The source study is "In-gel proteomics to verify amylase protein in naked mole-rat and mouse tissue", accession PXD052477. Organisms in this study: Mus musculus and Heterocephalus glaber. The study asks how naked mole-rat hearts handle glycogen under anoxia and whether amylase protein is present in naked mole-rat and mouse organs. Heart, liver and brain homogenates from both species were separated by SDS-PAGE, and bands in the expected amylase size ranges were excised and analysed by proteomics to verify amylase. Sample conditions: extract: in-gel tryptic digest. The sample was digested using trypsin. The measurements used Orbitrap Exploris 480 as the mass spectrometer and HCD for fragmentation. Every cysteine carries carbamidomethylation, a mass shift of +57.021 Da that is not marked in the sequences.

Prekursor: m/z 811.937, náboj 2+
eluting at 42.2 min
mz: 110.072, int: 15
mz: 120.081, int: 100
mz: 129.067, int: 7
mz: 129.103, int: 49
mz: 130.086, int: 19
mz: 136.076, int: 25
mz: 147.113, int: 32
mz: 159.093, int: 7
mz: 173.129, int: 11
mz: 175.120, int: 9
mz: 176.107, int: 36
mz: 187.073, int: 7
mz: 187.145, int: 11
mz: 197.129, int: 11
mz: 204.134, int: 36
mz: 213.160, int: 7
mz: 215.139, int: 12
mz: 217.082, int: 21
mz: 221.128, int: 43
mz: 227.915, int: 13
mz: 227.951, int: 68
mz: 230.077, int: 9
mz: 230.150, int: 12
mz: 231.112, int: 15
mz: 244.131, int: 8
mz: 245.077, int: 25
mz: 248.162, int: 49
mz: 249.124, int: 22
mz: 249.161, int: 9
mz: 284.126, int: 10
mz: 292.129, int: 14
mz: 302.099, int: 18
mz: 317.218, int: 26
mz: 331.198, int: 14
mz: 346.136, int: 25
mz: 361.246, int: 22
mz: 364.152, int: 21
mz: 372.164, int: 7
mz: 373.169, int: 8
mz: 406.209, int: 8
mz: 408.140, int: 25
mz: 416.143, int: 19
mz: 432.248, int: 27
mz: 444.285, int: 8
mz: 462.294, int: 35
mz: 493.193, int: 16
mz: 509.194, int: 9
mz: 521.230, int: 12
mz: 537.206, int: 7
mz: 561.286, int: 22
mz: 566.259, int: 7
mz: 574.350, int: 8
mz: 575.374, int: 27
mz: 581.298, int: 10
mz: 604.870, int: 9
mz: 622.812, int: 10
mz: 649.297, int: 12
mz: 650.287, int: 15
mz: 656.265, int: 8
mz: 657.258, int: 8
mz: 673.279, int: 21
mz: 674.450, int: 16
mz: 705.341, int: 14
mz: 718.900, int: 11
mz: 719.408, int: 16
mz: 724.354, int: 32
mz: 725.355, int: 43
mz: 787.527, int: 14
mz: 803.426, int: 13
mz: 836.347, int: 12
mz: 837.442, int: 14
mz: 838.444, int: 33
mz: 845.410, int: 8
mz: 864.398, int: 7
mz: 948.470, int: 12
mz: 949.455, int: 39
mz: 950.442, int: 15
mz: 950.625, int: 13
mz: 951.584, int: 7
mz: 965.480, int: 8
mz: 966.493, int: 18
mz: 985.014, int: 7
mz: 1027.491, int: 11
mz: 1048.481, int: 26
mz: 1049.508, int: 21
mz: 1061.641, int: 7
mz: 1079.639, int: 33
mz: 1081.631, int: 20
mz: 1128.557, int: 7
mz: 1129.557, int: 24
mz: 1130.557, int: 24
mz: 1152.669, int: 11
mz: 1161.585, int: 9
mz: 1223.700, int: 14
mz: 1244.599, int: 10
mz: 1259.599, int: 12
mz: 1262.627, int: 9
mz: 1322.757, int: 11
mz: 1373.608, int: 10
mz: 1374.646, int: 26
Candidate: ADNDKEYLVLTLTK (0.99)
Theoretical neutral mass: 1621.8563 Da
Explained intensity: 29%
Neutral mass: 1621.859 Da
Marked peaks: 129.103 y1-H2O; 130.086 y1-NH3; 136.076 immonium Y; 147.113 y1; 187.073 b2; 230.150 y2-H2O; 248.162 y2; 361.246 y3; 416.143 b4; 444.285 y4-H2O; 462.294 y4; 575.374 y5; 581.298 b10^2; 622.812 b11-H2O^2; 656.265 b6-NH3; 673.279 b6; 674.450 y6; 718.900 y12^2; 787.527 y7; 803.426 prec-NH3^2; 836.347 b7; 1048.481 b9; 1061.641 y9-H2O; 1079.639 y9; 1161.585 b10; 1244.599 b11-H2O; 1262.627 b11; 1322.757 y11
Probable co-eluting peptide: FTDEYQLYEDIGK (2+, m/z 810.88): 204.134 y2; 249.124 b2; 317.218 y3; 364.152 b3; 432.248 y4; 493.193 b4; 561.286 y5; 724.354 y6; 837.442 y7; 1128.557 y9